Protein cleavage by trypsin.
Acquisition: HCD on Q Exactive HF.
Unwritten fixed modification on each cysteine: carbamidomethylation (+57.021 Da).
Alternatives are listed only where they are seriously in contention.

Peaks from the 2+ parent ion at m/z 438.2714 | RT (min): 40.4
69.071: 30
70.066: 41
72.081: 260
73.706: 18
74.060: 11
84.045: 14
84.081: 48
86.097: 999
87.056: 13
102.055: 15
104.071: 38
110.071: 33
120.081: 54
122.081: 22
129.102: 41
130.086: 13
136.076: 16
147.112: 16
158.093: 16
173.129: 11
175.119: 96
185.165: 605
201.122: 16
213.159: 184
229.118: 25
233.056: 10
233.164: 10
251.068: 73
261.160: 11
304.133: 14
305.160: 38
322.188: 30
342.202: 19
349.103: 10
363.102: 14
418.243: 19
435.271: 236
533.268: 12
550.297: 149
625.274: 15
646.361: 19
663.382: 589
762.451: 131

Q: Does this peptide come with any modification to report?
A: Negative.

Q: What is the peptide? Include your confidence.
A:
#1 IVLDLFR, probability 0.99

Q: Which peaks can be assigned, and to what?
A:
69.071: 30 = ?
70.066: 41 = ?
72.081: 260 = imm V
73.706: 18 = ?
74.060: 11 = ?
84.045: 14 = ?
84.081: 48 = ?
86.097: 999 = imm L/I
87.056: 13 = ?
102.055: 15 = ?
104.071: 38 = ?
110.071: 33 = ?
120.081: 54 = imm F
122.081: 22 = ?
129.102: 41 = ?
130.086: 13 = ?
136.076: 16 = ?
147.112: 16 = ?
158.093: 16 = y1-NH3
173.129: 11 = ?
175.119: 96 = y1
185.165: 605 = a2
201.122: 16 = internal LD-CO
213.159: 184 = b2
229.118: 25 = internal LD
233.056: 10 = ?
233.164: 10 = internal LF-CO
251.068: 73 = ?
261.160: 11 = internal LF
304.133: 14 = ?
305.160: 38 = y2-NH3
322.188: 30 = y2
342.202: 19 = internal LDL
349.103: 10 = ?
363.102: 14 = ?
418.243: 19 = y3-NH3
435.271: 236 = y3
533.268: 12 = y4-NH3
550.297: 149 = y4
625.274: 15 = ?
646.361: 19 = y5-NH3
663.382: 589 = y5
762.451: 131 = y6

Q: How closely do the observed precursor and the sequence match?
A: Since the calculated m/z is 438.2711, the error works out to +0.7 ppm.

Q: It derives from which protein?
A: Phosphoglycerate kinase (PMEA_00005683, A0AAU9WH11, Pocillopora meandrina), residues 265 to 271.